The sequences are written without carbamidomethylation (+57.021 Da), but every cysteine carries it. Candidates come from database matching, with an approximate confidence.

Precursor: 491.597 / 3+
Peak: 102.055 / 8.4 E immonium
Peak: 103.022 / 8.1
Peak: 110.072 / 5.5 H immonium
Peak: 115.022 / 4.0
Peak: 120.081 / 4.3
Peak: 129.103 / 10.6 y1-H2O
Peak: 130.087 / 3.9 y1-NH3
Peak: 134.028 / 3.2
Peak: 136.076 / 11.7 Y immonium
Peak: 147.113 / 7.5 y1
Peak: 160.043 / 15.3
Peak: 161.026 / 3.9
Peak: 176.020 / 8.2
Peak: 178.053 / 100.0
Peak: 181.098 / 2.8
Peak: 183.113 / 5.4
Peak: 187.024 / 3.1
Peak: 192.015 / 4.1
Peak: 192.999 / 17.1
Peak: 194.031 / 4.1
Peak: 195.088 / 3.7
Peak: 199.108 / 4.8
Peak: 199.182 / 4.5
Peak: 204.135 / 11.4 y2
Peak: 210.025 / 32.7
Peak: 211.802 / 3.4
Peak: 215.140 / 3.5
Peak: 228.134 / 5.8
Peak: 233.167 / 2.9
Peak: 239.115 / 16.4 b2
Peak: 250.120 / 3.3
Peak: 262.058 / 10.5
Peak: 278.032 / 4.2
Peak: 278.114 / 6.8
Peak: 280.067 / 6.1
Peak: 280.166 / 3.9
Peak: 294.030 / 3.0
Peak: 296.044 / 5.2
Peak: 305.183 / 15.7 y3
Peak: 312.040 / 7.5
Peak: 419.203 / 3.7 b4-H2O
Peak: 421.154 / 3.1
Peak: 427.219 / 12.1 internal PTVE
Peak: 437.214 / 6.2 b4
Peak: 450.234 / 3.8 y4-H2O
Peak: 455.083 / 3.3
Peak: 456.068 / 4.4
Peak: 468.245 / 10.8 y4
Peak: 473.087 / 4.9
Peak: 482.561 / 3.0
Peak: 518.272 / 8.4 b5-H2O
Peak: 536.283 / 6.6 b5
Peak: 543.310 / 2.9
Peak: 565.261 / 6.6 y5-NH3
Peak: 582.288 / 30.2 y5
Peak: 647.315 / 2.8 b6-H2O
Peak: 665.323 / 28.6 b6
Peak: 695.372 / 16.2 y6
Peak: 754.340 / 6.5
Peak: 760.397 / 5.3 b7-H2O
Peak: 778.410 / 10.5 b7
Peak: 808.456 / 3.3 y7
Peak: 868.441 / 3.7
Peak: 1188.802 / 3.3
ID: THPTVELLNYTGK 99%
PTMs: none | Elemental formula: C66H105N17O21 | Explained intensity: 43% | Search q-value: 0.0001 | Observed mass: 1471.769 Da

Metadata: Enzyme used for proteolysis: trypsin. Fragmentation by HCD; spectra measured on Q Exactive.